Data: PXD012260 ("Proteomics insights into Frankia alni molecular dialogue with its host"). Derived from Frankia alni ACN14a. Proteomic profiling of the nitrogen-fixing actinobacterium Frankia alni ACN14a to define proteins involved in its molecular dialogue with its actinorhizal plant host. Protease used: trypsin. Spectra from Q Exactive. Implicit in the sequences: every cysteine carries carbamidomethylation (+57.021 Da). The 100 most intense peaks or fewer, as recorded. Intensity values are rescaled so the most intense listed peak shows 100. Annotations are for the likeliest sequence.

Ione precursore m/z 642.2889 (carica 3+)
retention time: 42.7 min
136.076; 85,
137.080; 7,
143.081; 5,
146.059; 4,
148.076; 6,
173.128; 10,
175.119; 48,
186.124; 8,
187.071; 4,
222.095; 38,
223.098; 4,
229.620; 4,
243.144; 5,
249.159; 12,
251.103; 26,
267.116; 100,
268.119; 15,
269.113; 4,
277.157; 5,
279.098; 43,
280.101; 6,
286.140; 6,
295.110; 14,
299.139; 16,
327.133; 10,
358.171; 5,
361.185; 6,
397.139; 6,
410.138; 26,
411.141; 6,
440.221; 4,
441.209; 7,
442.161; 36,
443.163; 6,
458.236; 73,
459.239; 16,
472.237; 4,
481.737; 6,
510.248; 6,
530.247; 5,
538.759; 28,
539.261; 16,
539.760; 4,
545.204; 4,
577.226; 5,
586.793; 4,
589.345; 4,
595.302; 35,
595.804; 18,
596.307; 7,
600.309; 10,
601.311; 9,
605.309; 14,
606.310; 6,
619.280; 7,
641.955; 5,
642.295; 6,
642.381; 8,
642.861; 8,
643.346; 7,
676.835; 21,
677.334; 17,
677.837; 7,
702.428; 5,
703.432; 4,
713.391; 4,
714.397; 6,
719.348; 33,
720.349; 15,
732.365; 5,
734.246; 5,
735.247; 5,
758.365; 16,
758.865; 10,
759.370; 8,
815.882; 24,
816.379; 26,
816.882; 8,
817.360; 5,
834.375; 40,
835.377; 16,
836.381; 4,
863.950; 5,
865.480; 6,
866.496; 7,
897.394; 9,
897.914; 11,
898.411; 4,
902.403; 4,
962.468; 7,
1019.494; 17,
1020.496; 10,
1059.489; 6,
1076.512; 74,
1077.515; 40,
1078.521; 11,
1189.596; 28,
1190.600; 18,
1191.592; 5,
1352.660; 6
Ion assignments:
y1: 175.119
y3: 361.185
y4: 458.236
y4²⁺: 229.620
y5: 605.309
y6: 719.348
y7: 834.375
y8: 962.468
y8²⁺: 481.737
y9: 1019.494
y9²⁺: 510.248
y10: 1076.512
y10²⁺: 538.759
y11: 1189.596
y11²⁺: 595.302
y12: 1352.660
y12²⁺: 676.835
y13²⁺: 758.365
y14²⁺: 815.882
b2: 295.110
b3: 410.138
y4-H2O: 440.221
y4-NH3: 441.209
y10-NH3: 1059.489
y10-NH3²⁺: 530.247
y11-NH3²⁺: 586.793
a2: 267.116
internal GK: 186.124
internal AD: 187.071
internal GGK: 243.144
internal YL-CO: 249.159
internal YD-CO: 251.103
internal YL: 277.157
internal YD: 279.098
internal YY-CO: 299.139
internal YY: 327.133
internal KDN: 358.171
internal YDY: 442.161
imm(Y): 136.076
imm(Y)+i: 137.080
a2+i: 268.119
internal YD+i: 280.101
b3+i: 411.141
internal YDY+i: 443.163
y4+i: 459.239
y10²⁺+i: 539.261
y10²⁺+2i: 539.760
y11²⁺+i: 595.804
y11²⁺+2i: 596.307
y5+i: 606.310
y12²⁺+i: 677.334
y12²⁺+2i: 677.837
y6+i: 720.349
y13²⁺+i: 758.865
y13²⁺+2i: 759.370
y14²⁺+i: 816.379
y14²⁺+2i: 816.882
y7+i: 835.377
y7+2i: 836.381
y9+i: 1020.496
y10+i: 1077.515
y10+2i: 1078.521
y11+i: 1190.600
Assignment: MYDYYLGGKDNFPADR
Estimated confidence: 99%
Competing matches: none close
Elemental formula: C87H121N21O27S | Calculated mass: 1923.8461 Da | Mass error: -0.7 ppm | Matched intensity: 83% | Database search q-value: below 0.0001 | Order taken from the database: M1-Y2, A14-D15